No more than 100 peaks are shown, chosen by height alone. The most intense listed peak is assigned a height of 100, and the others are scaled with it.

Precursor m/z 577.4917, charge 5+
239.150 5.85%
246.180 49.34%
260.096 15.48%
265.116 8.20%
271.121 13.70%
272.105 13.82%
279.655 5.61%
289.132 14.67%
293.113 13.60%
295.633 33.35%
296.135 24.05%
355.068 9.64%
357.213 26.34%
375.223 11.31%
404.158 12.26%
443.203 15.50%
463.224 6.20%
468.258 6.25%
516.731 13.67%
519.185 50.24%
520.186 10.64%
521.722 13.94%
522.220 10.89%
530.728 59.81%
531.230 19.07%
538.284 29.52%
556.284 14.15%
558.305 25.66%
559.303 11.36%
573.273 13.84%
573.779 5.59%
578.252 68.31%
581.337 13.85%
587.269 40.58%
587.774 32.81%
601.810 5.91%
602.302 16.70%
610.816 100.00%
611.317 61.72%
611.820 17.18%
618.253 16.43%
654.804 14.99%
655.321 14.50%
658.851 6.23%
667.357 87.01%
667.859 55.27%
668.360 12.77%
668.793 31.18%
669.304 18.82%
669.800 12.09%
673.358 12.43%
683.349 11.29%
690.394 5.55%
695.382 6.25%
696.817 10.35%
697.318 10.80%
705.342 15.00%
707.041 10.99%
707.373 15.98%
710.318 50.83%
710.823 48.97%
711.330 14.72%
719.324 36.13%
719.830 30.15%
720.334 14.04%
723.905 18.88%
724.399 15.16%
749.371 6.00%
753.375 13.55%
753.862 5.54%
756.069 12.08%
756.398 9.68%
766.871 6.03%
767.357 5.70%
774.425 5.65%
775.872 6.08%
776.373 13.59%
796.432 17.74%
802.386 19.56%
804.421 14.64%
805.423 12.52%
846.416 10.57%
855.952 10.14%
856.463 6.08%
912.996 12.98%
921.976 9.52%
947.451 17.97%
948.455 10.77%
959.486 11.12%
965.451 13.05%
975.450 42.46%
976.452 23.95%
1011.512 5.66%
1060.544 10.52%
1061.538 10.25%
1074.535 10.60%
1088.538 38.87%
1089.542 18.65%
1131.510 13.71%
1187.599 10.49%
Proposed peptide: C[Carbamidomethyl]KDDVFTH[Carbamidomethyl]LYTLIVRPDNTYEVK - 0.85
PTMs: carbamidomethylation on C1 and carbamidomethylation on H8; Error: -1.8 ppm; Intensity explained: 64%; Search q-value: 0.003; Order not fixed by the main ion series: C1-K2, V14-R15, P16-D17, N18-T19, V22-K23
Fragment annotation:
246.180: y2
375.223: y3
538.284: y4
753.375: y6
965.451: y8
610.816: y10(2+)
667.357: y11(2+)
723.905: y12(2+)
774.425: y13(2+)
855.952: y14(2+)
673.358: y16(3+)
707.041: y17(3+)
756.069: y18(3+)
289.132: b2
404.158: b3
519.185: b4
260.096: b4(2+)
618.253: b5
530.728: b8(2+)
587.269: b9(2+)
719.324: b11(2+)
775.872: b12(2+)
357.213: y3-H2O
947.451: y8-H2O
601.810: y10-H2O(2+)
602.302: y10-NH3(2+)
658.851: y11-NH3(2+)
271.121: b2-H2O
272.105: b2-NH3
521.722: b8-H2O(2+)
710.318: b11-H2O(2+)
767.357: b12-NH3(2+)
265.116: internal YT
293.113: internal YE
296.135: internal TH[Carbamidomethyl]
443.203: internal FTH[Carbamidomethyl]
468.258: internal VRPD
556.284: internal FTH[Carbamidomethyl]L
520.186: b4 13C
522.220: b8-H2O(2+) 13C
531.230: b8(2+) 13C
587.774: b9(2+) 13C
611.317: y10(2+) 13C
611.820: y10(2+) 13C2
667.859: y11(2+) 13C
668.360: y11(2+) 13C2
707.373: y17(3+) 13C
710.823: b11-H2O(2+) 13C
711.330: b11-H2O(2+) 13C2
719.830: b11(2+) 13C
720.334: b11(2+) 13C2
756.398: y18(3+) 13C
948.455: y8-H2O 13C

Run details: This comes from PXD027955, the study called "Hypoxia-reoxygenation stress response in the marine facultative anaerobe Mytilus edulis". The biological source of the sample is Mytilus edulis. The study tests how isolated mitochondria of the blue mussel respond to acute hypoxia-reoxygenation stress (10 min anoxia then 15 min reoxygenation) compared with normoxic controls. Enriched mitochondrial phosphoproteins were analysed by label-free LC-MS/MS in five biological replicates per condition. Sample conditions: material: digestive gland mitochondria; extract: phosphoprotein enrichment; treatment: hypoxia-reoxygenation (10 min anoxia, 15 min reoxygenation). Peptides were generated by digestion with trypsin. The experiment used Q Exactive as its mass spectrometer.